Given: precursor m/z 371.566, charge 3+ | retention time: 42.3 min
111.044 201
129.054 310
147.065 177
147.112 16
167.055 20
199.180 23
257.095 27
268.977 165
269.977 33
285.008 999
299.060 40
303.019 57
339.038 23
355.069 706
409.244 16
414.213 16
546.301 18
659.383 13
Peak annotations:
147.11 y1
409.24 y3
546.30 y4
659.38 y5
199.18 a2
Leading candidate: LLNLLHYVK - 0.90
Elemental formula: C54H89N13O12; Monoisotopic mass: 1111.6754 Da; Protein: succinate dehydrogenase (sdhB, I7G4J1); Location: 56-64; Protein's organism: Mycolicibacterium smegmatis; Observed mass: 1111.676 Da; Stretches of unproven order: L1-L4, Y7-V8

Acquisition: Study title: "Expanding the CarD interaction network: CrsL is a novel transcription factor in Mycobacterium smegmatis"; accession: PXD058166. The sample derives from Mycolicibacterium smegmatis. The peptides come from proteins digested with trypsin. Spectra were acquired by HCD fragmentation; the instrument was Orbitrap Fusion Lumos.